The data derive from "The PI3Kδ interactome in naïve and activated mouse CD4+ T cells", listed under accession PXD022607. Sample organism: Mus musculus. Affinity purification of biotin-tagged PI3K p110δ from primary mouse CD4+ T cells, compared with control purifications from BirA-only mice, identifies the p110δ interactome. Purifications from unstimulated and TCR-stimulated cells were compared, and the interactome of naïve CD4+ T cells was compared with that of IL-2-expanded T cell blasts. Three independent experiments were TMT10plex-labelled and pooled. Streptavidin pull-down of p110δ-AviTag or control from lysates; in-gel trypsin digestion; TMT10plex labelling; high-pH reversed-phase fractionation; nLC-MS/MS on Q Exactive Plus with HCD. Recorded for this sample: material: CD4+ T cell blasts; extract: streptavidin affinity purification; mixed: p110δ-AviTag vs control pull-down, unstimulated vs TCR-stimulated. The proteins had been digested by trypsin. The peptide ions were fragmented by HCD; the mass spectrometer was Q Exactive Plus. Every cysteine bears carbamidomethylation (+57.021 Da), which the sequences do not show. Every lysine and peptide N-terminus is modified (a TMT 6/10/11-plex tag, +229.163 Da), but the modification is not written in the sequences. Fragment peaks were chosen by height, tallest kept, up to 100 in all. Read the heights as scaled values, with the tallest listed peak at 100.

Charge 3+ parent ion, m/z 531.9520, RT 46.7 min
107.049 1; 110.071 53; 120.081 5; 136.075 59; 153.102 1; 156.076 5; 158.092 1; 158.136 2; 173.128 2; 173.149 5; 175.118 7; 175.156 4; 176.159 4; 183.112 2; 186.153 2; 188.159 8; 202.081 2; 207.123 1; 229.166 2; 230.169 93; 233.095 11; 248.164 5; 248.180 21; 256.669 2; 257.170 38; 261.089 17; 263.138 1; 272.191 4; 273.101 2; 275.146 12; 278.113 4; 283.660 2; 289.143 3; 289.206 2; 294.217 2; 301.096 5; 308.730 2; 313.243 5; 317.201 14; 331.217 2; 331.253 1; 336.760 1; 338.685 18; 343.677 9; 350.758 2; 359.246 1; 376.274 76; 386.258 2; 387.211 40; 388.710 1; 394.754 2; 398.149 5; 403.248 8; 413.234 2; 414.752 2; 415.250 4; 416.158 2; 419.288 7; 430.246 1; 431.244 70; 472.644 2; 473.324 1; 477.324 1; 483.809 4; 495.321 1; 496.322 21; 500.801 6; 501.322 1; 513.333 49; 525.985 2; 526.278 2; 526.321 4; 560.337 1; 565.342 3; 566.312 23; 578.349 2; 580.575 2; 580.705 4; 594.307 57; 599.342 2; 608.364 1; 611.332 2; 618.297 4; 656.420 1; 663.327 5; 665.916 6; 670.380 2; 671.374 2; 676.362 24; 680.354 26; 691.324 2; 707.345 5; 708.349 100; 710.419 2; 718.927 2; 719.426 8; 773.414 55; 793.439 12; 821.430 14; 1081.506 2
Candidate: SNYNLPM(+31.99)HK [high, 90%]
Calculated mass: 1592.8387 Da
Mass error: -2.8 ppm
Matched intensity: 78%
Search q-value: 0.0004
Protein: Large ribosomal subunit protein uL4 (Rpl4, Q9D8E6)
Residues: 275-283
Organism: Mus musculus
Observed mass: 1592.834 Da
Residues the ladder does not order: none
Annotation: 376.27 y1 | 513.33 y2 | 257.17 y2 2+ | 676.36 y3 | 338.69 y3 2+ | 773.41 y4 | 387.21 y4 2+ | 317.20 b1 | 431.24 b2 | 594.31 b3 | 708.35 b4 | 821.43 b5 | 1081.51 b7 | 359.25 y1-NH3 | 495.32 y2-H2O | 413.23 b2-H2O | 691.32 b4-NH3 | 289.21 a1 | 403.25 a2 | 566.31 a3 | 680.35 a4 | 793.44 a5 | 526.28 precursor-NH3 3+ | 233.10 int. PM(+31.99)-CO | 261.09 int. PM(+31.99) | 273.10 int. M(+31.99)H-CO | 278.11 int. NY | 301.10 int. M(+31.99)H | 398.15 int. PM(+31.99)H | 110.07 immonium H | 136.08 immonium Y | 230.17 intact tag